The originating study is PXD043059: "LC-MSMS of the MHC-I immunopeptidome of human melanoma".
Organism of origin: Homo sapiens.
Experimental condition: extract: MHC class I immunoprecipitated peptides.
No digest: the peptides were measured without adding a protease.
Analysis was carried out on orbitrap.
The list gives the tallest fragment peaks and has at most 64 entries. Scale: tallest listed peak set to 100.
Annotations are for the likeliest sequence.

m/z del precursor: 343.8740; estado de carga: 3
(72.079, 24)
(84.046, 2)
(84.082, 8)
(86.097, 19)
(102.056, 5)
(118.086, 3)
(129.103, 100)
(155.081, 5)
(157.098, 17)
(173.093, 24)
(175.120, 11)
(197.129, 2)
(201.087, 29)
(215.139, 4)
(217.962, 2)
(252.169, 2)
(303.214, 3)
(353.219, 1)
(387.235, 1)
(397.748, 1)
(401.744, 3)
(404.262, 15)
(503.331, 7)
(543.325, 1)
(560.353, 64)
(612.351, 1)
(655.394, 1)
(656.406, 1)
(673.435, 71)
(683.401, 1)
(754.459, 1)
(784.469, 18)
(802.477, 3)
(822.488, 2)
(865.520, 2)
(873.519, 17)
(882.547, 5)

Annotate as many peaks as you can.
y1 +R (175.12); y2 +K (303.21); y3 +T (404.26); y4 +V (503.33); y4^2+ (252.17); y5 +G (560.35); y6 +L (673.44); y7 +E (802.48); y7^2+ (401.74); y8 +A (873.52); b2 +GV (157.10); y3-NH3 (387.24); y5-NH3 (543.33); y6-NH3 (656.41); y7-H2O (784.47); a2 (129.10); AE-CO internal (173.09); AE internal (201.09); immonium E-H2O (84.05); immonium K-NH3 (84.08); immonium L/I (86.10); immonium E (102.06)

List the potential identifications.
#1 GVAELGVTKR	confident, 99%

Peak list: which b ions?
b2.

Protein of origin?
Protein FAM32A (FAM32A, Q9Y421), residues 16 to 25.

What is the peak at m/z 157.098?
m/z 157.098 corresponds to b2, i.e. the first 2 residues (GV), charge 1+.

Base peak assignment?
You are looking at a2 at m/z 129.103, which corresponds to the first 2 residues (GV), charge 1+, minus CO.